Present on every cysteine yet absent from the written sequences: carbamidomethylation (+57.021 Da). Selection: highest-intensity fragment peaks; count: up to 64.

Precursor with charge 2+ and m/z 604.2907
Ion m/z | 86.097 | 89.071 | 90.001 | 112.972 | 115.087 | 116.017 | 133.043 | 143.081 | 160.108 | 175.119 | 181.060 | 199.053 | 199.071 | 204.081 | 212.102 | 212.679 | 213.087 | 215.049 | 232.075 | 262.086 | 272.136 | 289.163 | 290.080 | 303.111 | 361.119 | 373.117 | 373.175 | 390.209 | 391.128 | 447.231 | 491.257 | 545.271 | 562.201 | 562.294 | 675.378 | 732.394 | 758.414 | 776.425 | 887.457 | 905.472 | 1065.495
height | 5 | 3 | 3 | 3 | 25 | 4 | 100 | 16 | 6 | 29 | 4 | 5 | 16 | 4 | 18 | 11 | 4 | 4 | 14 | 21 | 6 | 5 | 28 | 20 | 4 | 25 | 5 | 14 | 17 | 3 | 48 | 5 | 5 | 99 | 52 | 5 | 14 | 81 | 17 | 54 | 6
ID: AACETLATTNR 0.99
Calculated mass: 1206.5663 Da
Precursor error: +0.5 ppm
Intensity explained: 88%
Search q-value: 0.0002
Source protein: Methionine adenosyltransferase (SAMN04488557_3453, A0A1I7NTQ4)
Neutral mass: 1206.567 Da
Order not shown by the fragments: none
Ions assigned:
86.097,L/I immonium
115.087,a2
133.043,C(cam) immonium
143.081,b2
175.119,y1
204.081,int(AC-CO)
232.075,int(AC)
262.086,int(CE-CO)
272.136,y2-NH3
289.163,y2
290.080,int(CE)
303.111,b3
361.119,int(ACE)
373.117,int(CET-H2O)
390.209,y3
391.128,int(CET)
491.257,y4
545.271,y5-NH3
562.294,y5
675.378,y6
758.414,y7-H2O
776.425,y7
887.457,y8-H2O
905.472,y8
1065.495,y9

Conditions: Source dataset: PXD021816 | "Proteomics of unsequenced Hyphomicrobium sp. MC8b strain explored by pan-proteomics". Organism of origin: Hyphomicrobium sp. MC8b. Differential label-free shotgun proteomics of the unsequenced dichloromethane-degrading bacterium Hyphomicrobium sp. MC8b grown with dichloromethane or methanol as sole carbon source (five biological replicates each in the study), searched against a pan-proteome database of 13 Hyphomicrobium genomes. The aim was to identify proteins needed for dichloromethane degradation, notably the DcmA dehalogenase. The sample: strain: MC8b; material: cells; medium: mineral minimal medium; time: exponential phase; genome: PRJEB40967. Digestion enzyme: trypsin. Mass spectrometer used: Q Exactive HF.